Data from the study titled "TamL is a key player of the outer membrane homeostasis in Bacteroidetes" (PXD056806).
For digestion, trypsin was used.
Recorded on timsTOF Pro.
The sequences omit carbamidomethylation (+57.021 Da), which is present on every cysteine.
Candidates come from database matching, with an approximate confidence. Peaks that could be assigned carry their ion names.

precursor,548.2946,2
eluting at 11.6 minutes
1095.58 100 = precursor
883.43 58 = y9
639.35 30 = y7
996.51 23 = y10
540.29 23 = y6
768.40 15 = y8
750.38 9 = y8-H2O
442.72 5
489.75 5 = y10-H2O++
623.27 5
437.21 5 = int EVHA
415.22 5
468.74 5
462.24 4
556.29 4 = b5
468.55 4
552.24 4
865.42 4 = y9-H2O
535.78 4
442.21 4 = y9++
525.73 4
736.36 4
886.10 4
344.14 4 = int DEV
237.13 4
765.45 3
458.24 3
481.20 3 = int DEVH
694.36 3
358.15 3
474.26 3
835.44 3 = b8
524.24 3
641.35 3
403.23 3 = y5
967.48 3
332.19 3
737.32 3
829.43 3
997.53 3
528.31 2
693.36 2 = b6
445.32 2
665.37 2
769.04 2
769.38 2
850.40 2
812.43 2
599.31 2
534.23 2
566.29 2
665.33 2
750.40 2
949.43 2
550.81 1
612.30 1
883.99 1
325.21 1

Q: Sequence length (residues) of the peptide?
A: Peptide length = 11 residues.

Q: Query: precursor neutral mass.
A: 1094.575 Da, the result of (m/z minus 1.00728) times 2.

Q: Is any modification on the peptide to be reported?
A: The answer is no.

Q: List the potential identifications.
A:
1. VIDEVHAAGGK | secure

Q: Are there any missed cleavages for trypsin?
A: There are none.

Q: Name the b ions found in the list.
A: b5, b6 and b8.

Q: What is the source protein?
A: 2,4-dienoyl-CoA reductase (SAMN05444388_104200, A0A1M5MJV0), residues 88 to 98.